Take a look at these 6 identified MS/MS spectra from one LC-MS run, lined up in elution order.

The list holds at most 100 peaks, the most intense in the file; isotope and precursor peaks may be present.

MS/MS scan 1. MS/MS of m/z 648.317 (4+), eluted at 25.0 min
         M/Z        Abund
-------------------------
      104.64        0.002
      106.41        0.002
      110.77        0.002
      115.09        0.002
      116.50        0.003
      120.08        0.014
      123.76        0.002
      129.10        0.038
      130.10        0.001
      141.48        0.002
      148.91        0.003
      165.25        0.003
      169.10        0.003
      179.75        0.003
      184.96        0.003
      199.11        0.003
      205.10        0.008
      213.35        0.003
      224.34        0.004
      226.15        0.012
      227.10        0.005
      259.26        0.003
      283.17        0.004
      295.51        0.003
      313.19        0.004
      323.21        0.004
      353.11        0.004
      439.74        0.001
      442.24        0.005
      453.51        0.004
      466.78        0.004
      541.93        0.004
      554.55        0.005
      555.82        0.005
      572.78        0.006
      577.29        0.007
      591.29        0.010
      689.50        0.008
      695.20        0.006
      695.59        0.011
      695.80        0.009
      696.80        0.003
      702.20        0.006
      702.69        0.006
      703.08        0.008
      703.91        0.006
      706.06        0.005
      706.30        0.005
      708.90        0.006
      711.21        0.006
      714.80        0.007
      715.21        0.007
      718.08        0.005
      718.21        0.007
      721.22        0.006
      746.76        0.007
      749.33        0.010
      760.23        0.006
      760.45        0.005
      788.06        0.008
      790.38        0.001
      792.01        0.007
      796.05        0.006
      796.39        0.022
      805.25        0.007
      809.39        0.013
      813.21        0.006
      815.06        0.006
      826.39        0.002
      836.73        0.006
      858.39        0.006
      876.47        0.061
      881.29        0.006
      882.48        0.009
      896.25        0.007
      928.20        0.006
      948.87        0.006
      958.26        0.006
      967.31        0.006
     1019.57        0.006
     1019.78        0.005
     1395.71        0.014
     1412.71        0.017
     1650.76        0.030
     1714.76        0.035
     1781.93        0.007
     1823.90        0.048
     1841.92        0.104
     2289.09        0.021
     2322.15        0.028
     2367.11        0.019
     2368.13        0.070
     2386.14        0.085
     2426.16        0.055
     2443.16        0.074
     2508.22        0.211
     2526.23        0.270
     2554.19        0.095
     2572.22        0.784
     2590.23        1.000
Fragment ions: y_6 (876.47) | y_10 (1412.71) | y_14 (1841.92) | y_18 (2289.09) | y_19 +P (2386.14) | y_19+++ (796.05) | y_20 +G (2443.16) | y_20+++ (815.06) | b_2 +FG (205.10) | b_7 (749.33) | b_15 (1714.76) | y_10-NH3 (1395.71) | y_14-H2O (1823.90) | y_19-CH4SO (2322.15) | y_19-H2O (2368.13) | y_20-NH3 (2426.16) | b_15-CH4SO (1650.76) | parent (2590.23) | immonium F (120.08)
Leading candidate: FGPGKM[Oxidation]DSRGEHRQDRRERPY, probability 0.90
Neutral mass: 2589.239 Da

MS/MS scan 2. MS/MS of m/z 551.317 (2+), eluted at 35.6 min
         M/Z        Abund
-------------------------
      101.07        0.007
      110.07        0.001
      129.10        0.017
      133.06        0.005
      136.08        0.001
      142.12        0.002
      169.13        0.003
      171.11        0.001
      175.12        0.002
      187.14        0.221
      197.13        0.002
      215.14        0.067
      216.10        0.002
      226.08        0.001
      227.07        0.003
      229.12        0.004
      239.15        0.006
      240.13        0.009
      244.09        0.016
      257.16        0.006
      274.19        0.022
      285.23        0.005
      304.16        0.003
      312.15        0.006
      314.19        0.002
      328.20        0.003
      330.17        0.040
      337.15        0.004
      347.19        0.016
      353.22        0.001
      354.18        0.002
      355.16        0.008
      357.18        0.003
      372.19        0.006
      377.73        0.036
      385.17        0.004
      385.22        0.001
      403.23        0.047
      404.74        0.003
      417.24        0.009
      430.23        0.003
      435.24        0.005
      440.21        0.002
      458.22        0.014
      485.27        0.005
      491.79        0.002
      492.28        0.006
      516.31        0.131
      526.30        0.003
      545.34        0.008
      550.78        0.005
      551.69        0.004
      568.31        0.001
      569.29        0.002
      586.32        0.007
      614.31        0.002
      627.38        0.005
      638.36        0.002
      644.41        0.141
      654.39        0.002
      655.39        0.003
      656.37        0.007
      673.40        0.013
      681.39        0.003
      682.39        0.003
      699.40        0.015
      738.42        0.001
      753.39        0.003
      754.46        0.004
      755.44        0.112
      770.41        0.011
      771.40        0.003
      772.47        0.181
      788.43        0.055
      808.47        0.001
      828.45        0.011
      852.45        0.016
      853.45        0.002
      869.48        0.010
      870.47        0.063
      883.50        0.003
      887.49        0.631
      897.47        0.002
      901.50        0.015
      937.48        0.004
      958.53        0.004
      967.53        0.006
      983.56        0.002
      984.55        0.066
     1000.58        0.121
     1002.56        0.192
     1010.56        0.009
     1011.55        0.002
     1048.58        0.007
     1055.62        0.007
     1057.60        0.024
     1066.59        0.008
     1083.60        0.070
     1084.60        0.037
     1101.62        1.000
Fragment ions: y_2 +RV (274.19) | y_3 +E (403.23) | y_4 +I (516.31) | y_5 +K (644.41) | y_6 +Q (772.47) | y_7 +D (887.49) | y_8 +L (1000.58) | b_2 +TL (215.14) | b_3 +D (330.17) | b_4 +Q (458.22) | b_5 +K (586.32) | b_6 +I (699.40) | b_7 +E (828.45) | b_8 +R (984.55) | y_2-NH3 (257.16) | y_3-H2O (385.22) | y_5-NH3 (627.38) | y_5-NH3++ (314.19) | y_6-H2O (754.46) | y_6-NH3 (755.44) | y_6-H2O++ (377.73) | y_7-H2O (869.48) | y_7-NH3 (870.47) | y_7-H2O++ (435.24) | y_8-NH3 (983.56) | y_8-H2O++ (491.79) | y_8-NH3++ (492.28) | b_2-H2O (197.13) | b_3-H2O (312.15) | b_4-H2O (440.21) | b_5-H2O (568.31) | b_5-NH3 (569.29) | b_6-H2O (681.39) | a_2 (187.14) | a_4 (430.23) | parent (1101.62) | internal DQ-CO (216.10) | internal LD (229.12) | internal DQ (244.09) | internal LDQ (357.18) | internal DQK (372.19) | internal LDQK (485.27) | immonium Q (101.07)
Leading candidate: TLDQKIERV, probability 0.99
Neutral mass: 1100.619 Da

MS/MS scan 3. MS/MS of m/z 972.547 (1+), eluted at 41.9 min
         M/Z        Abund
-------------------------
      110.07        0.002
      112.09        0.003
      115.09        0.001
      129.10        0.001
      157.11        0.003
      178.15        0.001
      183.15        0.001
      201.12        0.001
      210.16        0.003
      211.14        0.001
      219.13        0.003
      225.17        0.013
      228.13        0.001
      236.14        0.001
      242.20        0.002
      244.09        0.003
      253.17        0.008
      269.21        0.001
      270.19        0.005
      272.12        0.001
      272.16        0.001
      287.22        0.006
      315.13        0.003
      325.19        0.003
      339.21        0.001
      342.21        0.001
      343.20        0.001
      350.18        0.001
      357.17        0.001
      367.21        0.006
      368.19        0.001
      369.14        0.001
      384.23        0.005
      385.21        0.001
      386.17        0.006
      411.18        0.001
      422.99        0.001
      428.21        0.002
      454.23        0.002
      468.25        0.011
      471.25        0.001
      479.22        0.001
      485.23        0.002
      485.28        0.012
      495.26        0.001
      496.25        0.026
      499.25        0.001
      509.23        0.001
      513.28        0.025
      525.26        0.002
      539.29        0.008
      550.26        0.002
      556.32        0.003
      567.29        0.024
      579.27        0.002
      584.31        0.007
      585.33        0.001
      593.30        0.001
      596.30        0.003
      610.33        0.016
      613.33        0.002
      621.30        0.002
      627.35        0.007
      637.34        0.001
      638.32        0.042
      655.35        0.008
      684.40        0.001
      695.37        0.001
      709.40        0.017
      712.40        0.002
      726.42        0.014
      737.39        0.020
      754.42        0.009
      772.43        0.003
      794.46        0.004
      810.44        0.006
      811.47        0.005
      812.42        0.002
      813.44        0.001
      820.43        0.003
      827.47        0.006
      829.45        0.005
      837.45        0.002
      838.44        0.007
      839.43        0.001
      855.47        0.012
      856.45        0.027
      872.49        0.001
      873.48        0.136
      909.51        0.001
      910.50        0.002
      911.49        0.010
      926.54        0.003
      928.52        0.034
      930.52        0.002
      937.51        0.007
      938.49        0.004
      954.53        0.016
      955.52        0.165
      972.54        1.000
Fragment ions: y_2 +TV (219.13) | b_2 +RL (270.19) | b_3 +N (384.23) | b_4 +E (513.28) | b_5 +A (584.31) | b_6 +A (655.35) | b_7 +V (754.42) | b_8 +T (855.47) | y_2-H2O (201.12) | b_4-H2O (495.26) | b_4-NH3 (496.25) | b_5-NH3 (567.29) | b_6-H2O (637.34) | b_6-NH3 (638.32) | b_7-NH3 (737.39) | b_8-H2O (837.45) | b_8-NH3 (838.44) | a_2 (242.20) | a_4 (485.28) | a_5 (556.32) | a_6 (627.35) | a_7 (726.42) | a_8 (827.47) | parent-H2O (954.53) | parent-NH3 (955.52) | parent (972.54) | internal LN (228.13) | internal NE (244.09) | internal EAA (272.12) | internal AVT (272.16) | internal NEA (315.13) | internal AAVT (343.20) | internal LNE (357.17) | internal NEAA (386.17) | internal LNEA (428.21) | immonium R-NH3 (112.09)
Leading candidate: RLNEAAVTV, probability 0.99
Neutral mass: 971.540 Da

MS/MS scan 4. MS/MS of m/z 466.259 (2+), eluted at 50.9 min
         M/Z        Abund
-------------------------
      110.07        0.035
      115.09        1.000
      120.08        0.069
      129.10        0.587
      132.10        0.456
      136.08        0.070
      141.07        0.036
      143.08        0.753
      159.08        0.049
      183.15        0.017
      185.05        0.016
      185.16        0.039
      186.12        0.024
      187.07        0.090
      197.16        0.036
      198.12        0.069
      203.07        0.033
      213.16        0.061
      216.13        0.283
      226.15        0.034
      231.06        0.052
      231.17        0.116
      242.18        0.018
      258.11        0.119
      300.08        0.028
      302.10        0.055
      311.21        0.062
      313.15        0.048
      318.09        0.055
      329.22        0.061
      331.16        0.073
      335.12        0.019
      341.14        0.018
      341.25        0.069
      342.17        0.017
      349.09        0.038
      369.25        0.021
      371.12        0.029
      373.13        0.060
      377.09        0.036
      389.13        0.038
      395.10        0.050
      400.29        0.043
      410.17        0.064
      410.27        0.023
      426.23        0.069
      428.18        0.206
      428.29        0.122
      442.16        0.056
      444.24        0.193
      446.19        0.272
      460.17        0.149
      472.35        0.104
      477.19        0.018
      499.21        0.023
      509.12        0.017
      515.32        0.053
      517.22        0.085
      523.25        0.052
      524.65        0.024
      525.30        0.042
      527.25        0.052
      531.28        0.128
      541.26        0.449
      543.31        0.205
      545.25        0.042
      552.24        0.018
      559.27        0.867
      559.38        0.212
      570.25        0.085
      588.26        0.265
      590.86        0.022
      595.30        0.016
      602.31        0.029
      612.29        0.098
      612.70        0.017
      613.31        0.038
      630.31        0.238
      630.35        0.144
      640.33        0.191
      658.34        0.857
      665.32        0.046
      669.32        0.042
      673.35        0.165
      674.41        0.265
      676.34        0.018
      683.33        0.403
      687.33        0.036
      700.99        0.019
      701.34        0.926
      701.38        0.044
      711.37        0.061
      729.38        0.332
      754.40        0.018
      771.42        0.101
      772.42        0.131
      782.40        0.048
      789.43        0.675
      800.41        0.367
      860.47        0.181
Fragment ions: y_1 +L (132.10) | y_2 +V (231.17) | y_4 +KL (472.35) | y_5 +S (559.38) | y_6 +D (674.41) | y_7 +D (789.43) | y_8 +A (860.47) | b_2 +AA (143.08) | b_3 +D (258.11) | b_4 +D (373.13) | b_5 +S (460.17) | b_6 +K (588.26) | b_7 +L (701.34) | b_8 +V (800.41) | y_2-H2O (213.16) | y_7-H2O (771.42) | b_5-H2O (442.16) | b_6-H2O (570.25) | b_7-H2O (683.33) | b_7-H2O++ (342.17) | b_8-H2O (782.40) | a_2 (115.09) | a_7 (673.35) | a_8 (772.42) | internal AD-CO (159.08) | internal DS-H2O (185.05) | internal AD (187.07) | internal SK-H2O (198.12) | internal DS (203.07) | internal SK (216.13) | internal DD (231.06) | internal KL (242.18) | internal DDS-H2O (300.08) | internal ADD (302.10) | internal SKL-H2O (311.21) | internal DSK-H2O (313.15) | internal DDS (318.09) | internal SKL (329.22) | internal DSK (331.16) | internal KLV (341.25) | internal ADDS (389.13) | internal SKLV (428.29) | internal DSKL (444.24) | internal DDSK (446.19)
Leading candidate: AADDSKLVL, probability 0.99
Neutral mass: 930.503 Da

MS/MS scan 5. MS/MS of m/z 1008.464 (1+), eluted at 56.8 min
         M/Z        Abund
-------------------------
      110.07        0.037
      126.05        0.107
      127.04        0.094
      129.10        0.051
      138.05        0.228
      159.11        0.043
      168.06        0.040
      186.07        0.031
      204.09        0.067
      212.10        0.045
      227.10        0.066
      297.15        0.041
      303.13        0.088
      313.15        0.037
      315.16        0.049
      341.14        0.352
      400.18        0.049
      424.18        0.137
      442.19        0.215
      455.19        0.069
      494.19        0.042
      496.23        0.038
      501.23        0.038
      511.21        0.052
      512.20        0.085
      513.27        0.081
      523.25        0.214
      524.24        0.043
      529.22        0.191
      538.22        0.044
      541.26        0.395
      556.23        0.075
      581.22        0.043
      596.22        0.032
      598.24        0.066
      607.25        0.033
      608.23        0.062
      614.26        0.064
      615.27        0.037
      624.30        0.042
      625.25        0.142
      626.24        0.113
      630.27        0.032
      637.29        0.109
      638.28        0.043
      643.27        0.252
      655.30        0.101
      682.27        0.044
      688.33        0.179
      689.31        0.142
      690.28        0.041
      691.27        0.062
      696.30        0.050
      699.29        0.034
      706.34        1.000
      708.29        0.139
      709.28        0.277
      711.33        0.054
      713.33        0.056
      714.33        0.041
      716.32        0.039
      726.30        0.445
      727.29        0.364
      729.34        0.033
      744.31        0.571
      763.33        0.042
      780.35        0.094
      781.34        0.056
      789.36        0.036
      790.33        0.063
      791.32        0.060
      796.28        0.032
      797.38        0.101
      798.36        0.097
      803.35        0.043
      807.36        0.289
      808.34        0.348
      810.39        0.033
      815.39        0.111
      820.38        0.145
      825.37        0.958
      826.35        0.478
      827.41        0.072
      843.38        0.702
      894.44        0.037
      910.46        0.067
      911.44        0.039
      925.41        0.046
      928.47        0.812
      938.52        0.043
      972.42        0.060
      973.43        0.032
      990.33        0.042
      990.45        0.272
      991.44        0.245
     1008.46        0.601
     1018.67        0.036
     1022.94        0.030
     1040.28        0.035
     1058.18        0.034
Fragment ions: y_6 (706.34) | y_7 +N (820.38) | b_3 +TSN (303.13) | b_4 +P (400.18) | b_5 +E (529.22) | b_6 +N (643.27) | b_7 +T (744.31) | b_8 +V (843.38) | y_6-H2O (688.33) | y_6-NH3 (689.31) | y_7-NH3 (803.35) | b_5-H2O (511.21) | b_5-NH3 (512.20) | b_6-H2O (625.25) | b_6-NH3 (626.24) | b_7-H2O (726.30) | b_7-NH3 (727.29) | b_8-H2O (825.37) | b_8-NH3 (826.35) | a_5 (501.23) | a_6 (615.27) | a_7 (716.32) | a_8 (815.39) | parent-H2O (990.45) | parent-NH3 (991.44) | parent (1008.46) | internal NP (212.10) | internal PE (227.10) | internal NTV-H2O (297.15) | internal NTV (315.16) | internal NPE (341.14) | internal PENT (442.19) | internal NPEN (455.19) | internal PENTV (541.26)
Leading candidate: TSNPENTVF, probability 0.99
Neutral mass: 1007.457 Da

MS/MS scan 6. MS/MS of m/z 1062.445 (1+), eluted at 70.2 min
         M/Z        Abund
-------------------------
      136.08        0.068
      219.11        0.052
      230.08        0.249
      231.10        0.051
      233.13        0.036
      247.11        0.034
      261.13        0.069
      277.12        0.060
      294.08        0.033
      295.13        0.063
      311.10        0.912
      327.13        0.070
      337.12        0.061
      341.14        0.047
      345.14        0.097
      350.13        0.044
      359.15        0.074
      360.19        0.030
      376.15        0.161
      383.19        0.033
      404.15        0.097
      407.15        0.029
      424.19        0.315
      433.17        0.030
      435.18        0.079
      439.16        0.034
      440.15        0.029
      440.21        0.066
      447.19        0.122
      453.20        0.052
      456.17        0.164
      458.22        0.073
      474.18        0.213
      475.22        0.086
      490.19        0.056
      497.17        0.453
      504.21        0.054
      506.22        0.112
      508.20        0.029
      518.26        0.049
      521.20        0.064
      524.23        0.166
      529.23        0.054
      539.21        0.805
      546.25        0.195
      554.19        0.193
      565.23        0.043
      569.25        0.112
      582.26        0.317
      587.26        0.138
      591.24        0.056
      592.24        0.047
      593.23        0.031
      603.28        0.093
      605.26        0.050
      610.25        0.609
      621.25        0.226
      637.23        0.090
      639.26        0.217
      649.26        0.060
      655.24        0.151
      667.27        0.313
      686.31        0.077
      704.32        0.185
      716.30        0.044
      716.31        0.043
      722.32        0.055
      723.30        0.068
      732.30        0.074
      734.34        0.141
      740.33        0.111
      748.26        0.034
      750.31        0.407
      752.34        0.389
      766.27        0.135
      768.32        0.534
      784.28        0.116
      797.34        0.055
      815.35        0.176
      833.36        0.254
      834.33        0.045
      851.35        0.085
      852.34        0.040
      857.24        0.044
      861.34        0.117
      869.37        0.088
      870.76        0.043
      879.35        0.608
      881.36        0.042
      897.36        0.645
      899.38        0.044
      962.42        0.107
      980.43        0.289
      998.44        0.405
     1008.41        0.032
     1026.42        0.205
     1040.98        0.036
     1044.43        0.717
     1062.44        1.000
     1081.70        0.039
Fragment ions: y_2 +EF (295.13) | y_4 +GT (453.20) | y_5 +A (524.23) | y_6 +D (639.26) | y_7 +I (752.34) | y_8 +M[Oxidation] (899.38) | b_2 +YM[Oxidation] (311.10) | b_3 +I (424.19) | b_4 +D (539.21) | b_5 +A (610.25) | b_6 +G (667.27) | b_7 +T (768.32) | b_8 +E (897.36) | y_2-H2O (277.12) | y_4-H2O (435.18) | y_5-H2O (506.22) | y_6-H2O (621.25) | y_7-H2O (734.34) | y_8-H2O (881.36) | b_2-CH4SO (247.11) | b_3-CH4SO (360.19) | b_4-CH4SO (475.22) | b_4-H2O (521.20) | b_5-CH4SO (546.25) | b_6-H2O (649.26) | b_7-CH4SO (704.32) | b_7-H2O (750.31) | b_8-CH4SO (833.36) | b_8-H2O (879.35) | a_5 (582.26) | a_7 (740.33) | a_8 (869.37) | parent-CH4SO (998.44) | parent-H2O (1044.43) | parent (1062.44) | internal TE (231.10) | internal M[Oxidation]I-CO (233.13) | internal M[Oxidation]I (261.13) | internal DAGT (345.14) | internal AGTE (359.15) | internal M[Oxidation]ID (376.15) | internal M[Oxidation]IDA (447.19) | immonium Y (136.08)
Leading candidate: YM[Oxidation]IDAGTEF, probability 0.99
Neutral mass: 1061.438 Da

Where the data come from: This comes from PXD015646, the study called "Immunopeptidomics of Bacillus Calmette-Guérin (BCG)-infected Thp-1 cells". The study looks for mycobacterial peptides presented by HLA molecules on THP-1 macrophages infected with BCG, to find new tuberculosis vaccine antigens. HLA class I (W6/32) peptides were eluted from infected cells under several conditions (live or heat-killed BCG, with or without IFN-gamma plus anti-IL10, harvested at 1 or 7 days). Each sample was split into two HPLC fraction pools. Conditions of this sample: organism: Homo sapiens infected with Mycobacterium bovis BCG; strain: THP-1; material: macrophage-like cells (PMA-differentiated); treatment: infection with BCG-GFP; extract: HLA class I-bound peptides (W6/32 immunoprecipitation); fraction: pooled even HPLC fractions. The workflow contained no protease digestion step. The mass spectrometer was Orbitrap Fusion Lumos.